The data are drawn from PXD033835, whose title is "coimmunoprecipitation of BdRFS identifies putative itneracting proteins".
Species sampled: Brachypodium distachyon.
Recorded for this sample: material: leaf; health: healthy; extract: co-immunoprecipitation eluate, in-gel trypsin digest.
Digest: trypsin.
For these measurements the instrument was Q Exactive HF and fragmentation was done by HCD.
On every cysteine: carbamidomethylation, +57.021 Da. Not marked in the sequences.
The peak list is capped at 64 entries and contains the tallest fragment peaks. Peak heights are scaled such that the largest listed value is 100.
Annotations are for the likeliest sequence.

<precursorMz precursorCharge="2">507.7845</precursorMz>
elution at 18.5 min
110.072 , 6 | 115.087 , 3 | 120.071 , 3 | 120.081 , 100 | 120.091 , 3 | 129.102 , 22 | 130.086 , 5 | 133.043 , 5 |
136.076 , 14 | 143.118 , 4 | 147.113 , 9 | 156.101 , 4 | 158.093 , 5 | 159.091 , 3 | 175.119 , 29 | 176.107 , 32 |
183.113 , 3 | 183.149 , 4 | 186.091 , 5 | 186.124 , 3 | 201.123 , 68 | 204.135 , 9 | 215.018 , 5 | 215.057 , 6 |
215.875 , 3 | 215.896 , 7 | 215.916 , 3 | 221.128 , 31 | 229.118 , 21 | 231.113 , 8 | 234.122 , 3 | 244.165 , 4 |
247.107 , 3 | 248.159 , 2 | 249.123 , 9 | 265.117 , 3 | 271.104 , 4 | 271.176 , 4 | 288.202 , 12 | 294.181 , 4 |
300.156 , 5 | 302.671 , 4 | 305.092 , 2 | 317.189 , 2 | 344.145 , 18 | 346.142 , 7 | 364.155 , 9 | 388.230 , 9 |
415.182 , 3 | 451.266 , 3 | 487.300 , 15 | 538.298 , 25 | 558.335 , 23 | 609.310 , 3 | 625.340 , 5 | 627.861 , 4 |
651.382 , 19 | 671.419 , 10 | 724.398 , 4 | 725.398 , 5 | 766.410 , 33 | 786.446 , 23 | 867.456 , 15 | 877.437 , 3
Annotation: 175.119: y1, 388.230: y4, 487.300: y5, 558.335: y6, 671.419: y7, 786.446: y8, 229.118: b2, 344.145: b3, 158.093: y1-NH3, 201.123: a2, 300.156: internal DLA
Sequences that fit:
1. DIDLAVAAAR 0.99
Mods: none; Chemical formula: C43H75N13O15; Monoisotopic mass: 1013.5506 Da; Error: +3.8 ppm; Protein: Aldehyde dehydrogenase domain-containing protein (LOC100833155, I1GZ41); Residues the ladder does not order: D1-I2